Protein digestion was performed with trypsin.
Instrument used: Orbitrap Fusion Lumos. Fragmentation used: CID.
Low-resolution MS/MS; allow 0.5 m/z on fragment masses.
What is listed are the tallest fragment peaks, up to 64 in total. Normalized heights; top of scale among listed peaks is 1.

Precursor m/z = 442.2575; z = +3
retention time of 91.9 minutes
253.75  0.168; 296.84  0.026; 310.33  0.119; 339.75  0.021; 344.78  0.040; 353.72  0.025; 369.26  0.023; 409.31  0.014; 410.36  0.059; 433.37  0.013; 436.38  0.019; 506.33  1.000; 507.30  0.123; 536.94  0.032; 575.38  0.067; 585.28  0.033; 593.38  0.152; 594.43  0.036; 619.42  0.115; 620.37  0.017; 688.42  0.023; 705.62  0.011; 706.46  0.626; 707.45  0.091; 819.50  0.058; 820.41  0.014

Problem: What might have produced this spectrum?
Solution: (tmt)-FESILPRPH (0.99)

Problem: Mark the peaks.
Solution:
ion	m/z
y4++	253.75
y5++	310.33
b4-H2O++	344.78
b4++	353.72
y3	409.31
y4 or b2	506.33
b7++	536.94
b3-H2O	575.38
b8++	585.28
b3	593.38
b3 M+1	594.43
y5	619.42
y5 M+1	620.37
b4-H2O	688.42
b4	706.46
b4 M+1	707.45

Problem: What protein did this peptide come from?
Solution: ATP-dependent RNA helicase A (DHX9, Q08211), residues 475 to 483.

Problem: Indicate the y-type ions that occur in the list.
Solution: y3, y4 and y5.

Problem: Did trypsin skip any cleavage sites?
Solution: Zero.

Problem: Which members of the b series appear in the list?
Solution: b3, b4, b7 and b8.